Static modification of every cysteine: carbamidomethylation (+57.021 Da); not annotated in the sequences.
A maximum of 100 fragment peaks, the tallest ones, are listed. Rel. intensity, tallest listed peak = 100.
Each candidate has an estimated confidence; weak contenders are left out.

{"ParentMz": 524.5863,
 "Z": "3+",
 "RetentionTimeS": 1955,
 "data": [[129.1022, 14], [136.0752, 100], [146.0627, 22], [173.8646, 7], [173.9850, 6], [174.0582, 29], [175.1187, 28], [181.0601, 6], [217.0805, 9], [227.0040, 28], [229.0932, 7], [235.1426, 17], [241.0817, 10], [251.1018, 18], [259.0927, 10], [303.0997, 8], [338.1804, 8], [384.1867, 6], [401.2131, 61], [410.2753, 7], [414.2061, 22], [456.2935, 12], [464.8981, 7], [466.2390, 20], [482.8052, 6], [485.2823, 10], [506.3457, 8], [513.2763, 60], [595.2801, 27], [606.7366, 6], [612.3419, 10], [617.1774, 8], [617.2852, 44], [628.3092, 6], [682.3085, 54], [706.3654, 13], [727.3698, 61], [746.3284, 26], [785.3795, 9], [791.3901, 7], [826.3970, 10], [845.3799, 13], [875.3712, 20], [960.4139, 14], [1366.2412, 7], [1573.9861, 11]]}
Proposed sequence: ARGEVVDYSEQYR
Probability correct: 99%
Mods: none | Formula: C67H102N20O24 | Backbone bonds with an ion: 9 of 12 | Protein: Histone acetyltransferase KAT6A (KAT6A, Q92794) | Protein positions: 426-438 | Taxon: Homo sapiens | Residues the ladder does not order: A1-E4
What each peak is: 136.0752 -> imm. Y, 175.1187 -> y1, 217.0805 -> int SE, 251.1018 -> int YS, 338.1804 -> y2, 414.2061 -> b4, 466.2390 -> y3, 485.2823 -> a5, 513.2763 -> b5, 595.2801 -> y4, 612.3419 -> b6, 682.3085 -> y5, 727.3698 -> b7, 845.3799 -> y6, 960.4139 -> y7

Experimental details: The analysed material came from Homo sapiens. Experimental condition: treatment: bait: KAT6A-TIF2 fusion. Digestion enzyme: trypsin. The mass spectrometer used was Orbitrap Exploris 480, with HCD as the fragmentation method.